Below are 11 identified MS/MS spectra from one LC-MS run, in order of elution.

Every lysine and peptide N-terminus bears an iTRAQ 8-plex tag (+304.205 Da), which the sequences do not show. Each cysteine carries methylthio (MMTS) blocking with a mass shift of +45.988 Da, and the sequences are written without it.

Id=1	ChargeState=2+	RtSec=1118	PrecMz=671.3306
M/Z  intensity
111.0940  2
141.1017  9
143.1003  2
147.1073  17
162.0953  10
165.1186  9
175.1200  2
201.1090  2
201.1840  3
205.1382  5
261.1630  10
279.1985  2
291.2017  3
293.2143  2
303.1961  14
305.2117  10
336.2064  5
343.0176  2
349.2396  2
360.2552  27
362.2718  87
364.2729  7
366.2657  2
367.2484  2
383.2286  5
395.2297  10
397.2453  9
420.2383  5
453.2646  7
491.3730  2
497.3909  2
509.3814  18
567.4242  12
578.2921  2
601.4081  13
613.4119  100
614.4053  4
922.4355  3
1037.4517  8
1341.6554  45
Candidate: DTNESTNTR (90%)
Backbone bonds with an ion: 3 of 8; Order not fixed by the main ion series: T2-E4, S5-T8
Assigned peaks:
y1 175.1200
tag ion 305.2117
b1 420.2383
y5 578.2921
y8 922.4355
precursor 1341.6554

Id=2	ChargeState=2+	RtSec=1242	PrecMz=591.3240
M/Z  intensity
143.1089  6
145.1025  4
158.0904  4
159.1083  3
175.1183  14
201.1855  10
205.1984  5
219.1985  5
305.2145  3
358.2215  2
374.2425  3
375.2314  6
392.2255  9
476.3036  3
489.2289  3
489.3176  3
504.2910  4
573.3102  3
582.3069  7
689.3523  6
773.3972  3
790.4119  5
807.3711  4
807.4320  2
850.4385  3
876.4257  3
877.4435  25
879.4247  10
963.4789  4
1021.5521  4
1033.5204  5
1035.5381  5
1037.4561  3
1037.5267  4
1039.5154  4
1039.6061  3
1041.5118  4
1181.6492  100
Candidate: STQGEVTR (90%)
Backbone bonds with an ion: 4 of 7; Order not fixed by the main ion series: Q3-E5, V6-T7
Assigned peaks:
y1-NH3 158.0904
y1 175.1183
tag ion 305.2145
y3 375.2314
y6 689.3523
y7 790.4119
precursor 1181.6492

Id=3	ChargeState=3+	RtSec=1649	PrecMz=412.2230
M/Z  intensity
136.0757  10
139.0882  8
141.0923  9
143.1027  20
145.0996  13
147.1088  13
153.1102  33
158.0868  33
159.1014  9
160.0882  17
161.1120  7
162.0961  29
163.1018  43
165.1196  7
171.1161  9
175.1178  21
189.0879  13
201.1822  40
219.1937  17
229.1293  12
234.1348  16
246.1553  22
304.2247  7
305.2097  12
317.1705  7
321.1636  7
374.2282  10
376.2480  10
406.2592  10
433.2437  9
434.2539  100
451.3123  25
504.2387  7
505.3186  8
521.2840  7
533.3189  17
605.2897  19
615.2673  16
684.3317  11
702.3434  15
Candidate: EVPTEEAR (99%)
Backbone bonds with an ion: 6 of 7; Order not fixed by the main ion series: none
Assigned peaks:
y1 175.1178
y2-NH3 229.1293
y2 246.1553
tag ion 305.2097
a1 406.2592
b1 434.2539
y4 504.2387
b2 533.3189
y5 605.2897
y6-H2O 684.3317
y6 702.3434

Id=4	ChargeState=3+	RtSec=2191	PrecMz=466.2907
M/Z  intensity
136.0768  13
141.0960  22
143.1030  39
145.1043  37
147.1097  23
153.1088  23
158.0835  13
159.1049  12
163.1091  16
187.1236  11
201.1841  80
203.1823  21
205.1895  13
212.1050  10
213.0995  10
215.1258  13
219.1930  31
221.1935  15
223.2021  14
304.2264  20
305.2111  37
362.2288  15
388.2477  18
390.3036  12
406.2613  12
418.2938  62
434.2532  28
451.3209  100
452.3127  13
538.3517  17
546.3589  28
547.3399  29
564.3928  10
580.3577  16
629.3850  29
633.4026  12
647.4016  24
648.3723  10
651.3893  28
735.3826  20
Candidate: LQTVAEK (99%)
Backbone bonds with an ion: 6 of 6; Order not fixed by the main ion series: none
Assigned peaks:
tag ion 305.2111
a1 390.3036
b1 418.2938
y1 451.3209
b2 546.3589
y2 580.3577
b3-H2O 629.3850
b3 647.4016
y3 651.3893

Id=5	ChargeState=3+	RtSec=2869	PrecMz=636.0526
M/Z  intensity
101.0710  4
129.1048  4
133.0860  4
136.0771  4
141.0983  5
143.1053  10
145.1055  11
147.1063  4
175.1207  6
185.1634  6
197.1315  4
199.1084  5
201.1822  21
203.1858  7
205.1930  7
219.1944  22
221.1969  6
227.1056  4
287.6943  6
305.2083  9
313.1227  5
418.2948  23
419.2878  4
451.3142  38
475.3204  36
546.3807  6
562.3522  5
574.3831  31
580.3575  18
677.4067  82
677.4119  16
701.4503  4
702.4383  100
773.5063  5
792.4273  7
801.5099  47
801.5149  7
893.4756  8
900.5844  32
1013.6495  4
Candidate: LGVQVVITDPEK (99%)
Backbone bonds with an ion: 11 of 11; Order not fixed by the main ion series: none
Assigned peaks:
Imm-Q 101.0710
tag ion 305.2083
b1 418.2948
y1 451.3142
b2 475.3204
a3 546.3807
y2-H2O 562.3522
b3 574.3831
y2 580.3575
y3 677.4119
b4 702.4383
y4 792.4273
b5 801.5149
y5 893.4756
b6 900.5844
b7 1013.6495

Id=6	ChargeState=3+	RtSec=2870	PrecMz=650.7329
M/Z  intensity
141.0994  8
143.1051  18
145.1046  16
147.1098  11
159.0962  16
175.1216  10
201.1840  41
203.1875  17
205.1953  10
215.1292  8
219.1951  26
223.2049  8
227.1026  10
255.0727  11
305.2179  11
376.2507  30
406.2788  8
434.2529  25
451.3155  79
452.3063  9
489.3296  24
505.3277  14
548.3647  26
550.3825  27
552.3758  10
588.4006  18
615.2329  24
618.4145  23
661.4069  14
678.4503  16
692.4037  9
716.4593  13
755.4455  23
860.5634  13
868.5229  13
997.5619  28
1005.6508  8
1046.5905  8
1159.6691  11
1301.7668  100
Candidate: ALVQNDTLLQVK (99%)
Backbone bonds with an ion: 10 of 11; Order not fixed by the main ion series: N5-D6
Assigned peaks:
b1 376.2507
y1 451.3155
b2 489.3296
y2 550.3825
b3 588.4006
y3-NH3 661.4069
y3 678.4503
b4 716.4593
y6 1005.6508
b7 1046.5905
b8 1159.6691

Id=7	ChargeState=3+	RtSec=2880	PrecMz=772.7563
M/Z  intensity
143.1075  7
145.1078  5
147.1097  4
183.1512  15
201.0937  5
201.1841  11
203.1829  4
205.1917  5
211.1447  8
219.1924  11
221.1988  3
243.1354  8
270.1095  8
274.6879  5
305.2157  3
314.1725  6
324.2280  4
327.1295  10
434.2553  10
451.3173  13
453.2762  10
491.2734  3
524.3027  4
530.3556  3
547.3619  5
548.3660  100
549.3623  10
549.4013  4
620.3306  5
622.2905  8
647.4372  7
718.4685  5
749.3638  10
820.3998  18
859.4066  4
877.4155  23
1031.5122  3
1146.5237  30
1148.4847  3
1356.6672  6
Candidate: EGEEAGPGDPLLEAVPK (99%)
Backbone bonds with an ion: 13 of 16; Order not fixed by the main ion series: P7-G8, P10-L11, L12-E13
Assigned peaks:
internal PL-CO 183.1512
internal PL 211.1447
internal LE 243.1354
internal PGD 270.1095
y2^2+ 274.6879
internal LEA 314.1725
y3^2+ 324.2280
internal GPGD 327.1295
b1 434.2553
y1 451.3173
b2 491.2734
y2 548.3660
b3 620.3306
y3 647.4372
y4 718.4685
b4 749.3638
b5 820.3998
b6-H2O 859.4066
b6 877.4155
b8 1031.5122
b9 1146.5237
b11 1356.6672

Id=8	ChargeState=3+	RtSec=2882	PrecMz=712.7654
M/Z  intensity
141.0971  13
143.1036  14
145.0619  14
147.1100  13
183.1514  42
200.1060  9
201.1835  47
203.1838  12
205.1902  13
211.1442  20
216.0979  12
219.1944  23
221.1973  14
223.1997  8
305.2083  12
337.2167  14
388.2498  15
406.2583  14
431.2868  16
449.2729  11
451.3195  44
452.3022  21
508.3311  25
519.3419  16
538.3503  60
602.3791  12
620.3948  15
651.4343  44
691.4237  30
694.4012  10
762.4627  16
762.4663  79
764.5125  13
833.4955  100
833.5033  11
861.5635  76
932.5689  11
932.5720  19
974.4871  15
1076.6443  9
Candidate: TLTAAAVSGAQPILSK (99%)
Backbone bonds with an ion: 13 of 15; Order not fixed by the main ion series: S8-G9, A10-Q11
Assigned peaks:
internal SG 145.0619
internal PI 211.1442
internal SGA 216.0979
b1 406.2583
y5^2+ 431.2868
y1 451.3195
b2 519.3419
y2 538.3503
b3-H2O 602.3791
b3 620.3948
y3 651.4343
b4 691.4237
b5 762.4663
y4 764.5125
b6 833.5033
y5 861.5635
b7 932.5720
b9 1076.6443

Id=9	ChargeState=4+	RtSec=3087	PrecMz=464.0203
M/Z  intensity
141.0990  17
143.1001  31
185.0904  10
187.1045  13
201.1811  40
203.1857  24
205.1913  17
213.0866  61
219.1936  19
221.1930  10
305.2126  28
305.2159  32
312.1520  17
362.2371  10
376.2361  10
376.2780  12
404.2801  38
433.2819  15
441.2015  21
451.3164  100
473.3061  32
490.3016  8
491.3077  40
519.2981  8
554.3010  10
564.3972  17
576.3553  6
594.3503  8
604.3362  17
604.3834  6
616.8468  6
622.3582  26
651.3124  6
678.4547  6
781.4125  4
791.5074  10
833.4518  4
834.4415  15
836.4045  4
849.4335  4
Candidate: VSMPDVELNLK (99%)
Backbone bonds with an ion: 7 of 10; Order not fixed by the main ion series: P4-D5, V6-L8
Assigned peaks:
tag ion 305.2126
internal PDV 312.1520
b1 404.2801
y1 451.3164
b2-H2O 473.3061
b2 491.3077
y2 564.3972
a3 594.3503
b3-H2O 604.3362
b3 622.3582
y3 678.4547
b5 834.4415

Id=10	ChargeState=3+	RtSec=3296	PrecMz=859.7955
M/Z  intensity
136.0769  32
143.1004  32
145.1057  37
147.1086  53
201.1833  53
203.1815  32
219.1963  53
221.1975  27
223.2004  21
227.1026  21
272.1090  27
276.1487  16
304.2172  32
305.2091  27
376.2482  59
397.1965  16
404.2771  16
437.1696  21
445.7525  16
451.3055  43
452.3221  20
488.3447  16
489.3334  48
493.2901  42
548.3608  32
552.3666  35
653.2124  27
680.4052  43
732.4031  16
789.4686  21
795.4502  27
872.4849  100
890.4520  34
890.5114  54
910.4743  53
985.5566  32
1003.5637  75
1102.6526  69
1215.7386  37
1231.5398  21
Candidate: AIQDGTIVLMGTYDDGATK (90%)
Backbone bonds with an ion: 8 of 18; Order not fixed by the main ion series: Q3-I7, M10-Y13, D15-A17, T18-K19
Assigned peaks:
Imm-Y 136.0769
b1 376.2482
internal GTYD 437.1696
b2 489.3334
y2 552.3666
y5 795.4502
b6-H2O 872.4849
y6 910.4743
b7-H2O 985.5566
b7 1003.5637
b8 1102.6526
b9 1215.7386

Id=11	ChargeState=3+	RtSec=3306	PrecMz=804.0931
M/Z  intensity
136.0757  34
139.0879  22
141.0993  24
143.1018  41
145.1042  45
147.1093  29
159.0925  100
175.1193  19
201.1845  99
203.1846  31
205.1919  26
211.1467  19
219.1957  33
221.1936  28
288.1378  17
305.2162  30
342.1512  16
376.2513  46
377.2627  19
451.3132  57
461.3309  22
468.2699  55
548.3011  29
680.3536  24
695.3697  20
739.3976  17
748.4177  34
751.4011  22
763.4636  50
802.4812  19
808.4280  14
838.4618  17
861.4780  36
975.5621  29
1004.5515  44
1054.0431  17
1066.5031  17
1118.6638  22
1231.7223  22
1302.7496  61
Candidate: YPDAVATWLNPDPSQK (90%)
Backbone bonds with an ion: 5 of 15; Order not fixed by the main ion series: P2-D3, V5-D12, P13-Q15
Assigned peaks:
Imm-Y 136.0757
Imm-W 159.0925
y1 451.3132
b1 468.2699
b3 680.3536
b4 751.4011
y4 763.4636
y5-NH3 861.4780
b7-H2O 1004.5515

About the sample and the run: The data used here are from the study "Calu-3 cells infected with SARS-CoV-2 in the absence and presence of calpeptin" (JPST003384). The sample originates from Homo sapiens. The study examines how the proteome of the human lung adenocarcinoma cell line Calu-3 changes on SARS-CoV-2 infection. Infection was done with and without calpeptin, a cysteine protease inhibitor that acts on the viral protease Mpro and on host cathepsin L and calpain. Each sample was fractionated, apparently by cation exchange, and the fractions were analysed by LC-MS/MS. Sample conditions: strain: Calu-3; material: cells. Digestion was done with trypsin. Instrument used: TripleTOF 5600.